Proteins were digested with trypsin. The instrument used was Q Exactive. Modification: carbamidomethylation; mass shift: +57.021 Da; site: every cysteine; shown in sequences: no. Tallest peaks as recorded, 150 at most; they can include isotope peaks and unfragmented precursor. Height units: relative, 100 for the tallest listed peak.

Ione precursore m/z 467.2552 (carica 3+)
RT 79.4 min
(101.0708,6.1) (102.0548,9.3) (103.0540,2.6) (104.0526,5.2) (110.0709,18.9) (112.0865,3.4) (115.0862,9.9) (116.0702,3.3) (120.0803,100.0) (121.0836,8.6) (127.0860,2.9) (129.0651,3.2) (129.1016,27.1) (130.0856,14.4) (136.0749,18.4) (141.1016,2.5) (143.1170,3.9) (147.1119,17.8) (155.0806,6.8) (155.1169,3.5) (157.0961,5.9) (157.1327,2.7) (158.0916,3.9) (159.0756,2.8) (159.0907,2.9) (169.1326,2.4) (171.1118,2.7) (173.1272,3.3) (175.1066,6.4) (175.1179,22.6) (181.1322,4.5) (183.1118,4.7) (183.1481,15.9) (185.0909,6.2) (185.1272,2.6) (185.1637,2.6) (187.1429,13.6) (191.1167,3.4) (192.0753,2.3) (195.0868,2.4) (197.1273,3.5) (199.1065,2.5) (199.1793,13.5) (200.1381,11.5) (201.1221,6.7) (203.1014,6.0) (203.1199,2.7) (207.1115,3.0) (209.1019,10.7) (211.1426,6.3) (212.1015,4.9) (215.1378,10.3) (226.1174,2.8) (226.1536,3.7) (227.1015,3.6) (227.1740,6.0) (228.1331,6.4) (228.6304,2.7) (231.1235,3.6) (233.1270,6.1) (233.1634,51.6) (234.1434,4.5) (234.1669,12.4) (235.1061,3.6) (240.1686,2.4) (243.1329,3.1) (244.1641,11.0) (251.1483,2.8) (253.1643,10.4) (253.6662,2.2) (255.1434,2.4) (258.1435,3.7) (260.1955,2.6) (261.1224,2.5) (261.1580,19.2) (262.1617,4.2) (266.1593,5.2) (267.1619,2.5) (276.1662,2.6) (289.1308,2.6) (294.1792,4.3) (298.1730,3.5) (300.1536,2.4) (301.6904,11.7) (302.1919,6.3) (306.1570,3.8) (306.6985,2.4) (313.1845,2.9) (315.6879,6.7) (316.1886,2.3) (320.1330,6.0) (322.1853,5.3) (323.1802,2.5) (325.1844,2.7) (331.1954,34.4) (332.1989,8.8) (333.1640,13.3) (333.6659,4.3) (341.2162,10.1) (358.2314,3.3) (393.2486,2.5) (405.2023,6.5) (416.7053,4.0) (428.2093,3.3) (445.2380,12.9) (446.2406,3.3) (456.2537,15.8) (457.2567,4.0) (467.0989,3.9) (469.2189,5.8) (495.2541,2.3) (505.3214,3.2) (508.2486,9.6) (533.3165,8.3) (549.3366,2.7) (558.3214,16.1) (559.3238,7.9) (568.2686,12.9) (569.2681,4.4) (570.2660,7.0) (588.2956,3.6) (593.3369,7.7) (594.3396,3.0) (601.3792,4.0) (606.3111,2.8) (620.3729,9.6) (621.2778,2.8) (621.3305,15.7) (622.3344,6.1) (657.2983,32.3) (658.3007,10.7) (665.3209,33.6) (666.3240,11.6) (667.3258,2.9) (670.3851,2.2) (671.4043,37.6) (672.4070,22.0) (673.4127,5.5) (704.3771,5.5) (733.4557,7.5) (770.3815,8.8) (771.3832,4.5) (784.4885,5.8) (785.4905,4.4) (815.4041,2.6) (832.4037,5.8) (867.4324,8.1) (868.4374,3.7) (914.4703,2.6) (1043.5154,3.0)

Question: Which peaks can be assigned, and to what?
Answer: 175.1179 y1, 306.1570 y2, 469.2189 y3, 570.2660 y4, 657.2983 y5, 770.3815 y6, 867.4324 y7, 266.1593 b2, 323.1802 b3, 533.3165 b5, 315.6879 b6²⁺, 158.0916 y1-NH3, 289.1308 y2-NH3, 505.3214 a5, 104.0526 imm(M), 110.0709 imm(H), 112.0865 imm(R-NH3), 136.0749 imm(Y), 316.1886 b6²⁺ M+1, 658.3007 y5 M+1, 771.3832 y6 M+1, 868.4374 y7 M+1

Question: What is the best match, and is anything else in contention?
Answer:
- KHGPIPLSTYMR (confidence 99%)

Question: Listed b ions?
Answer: b2, b3, b5 and b6.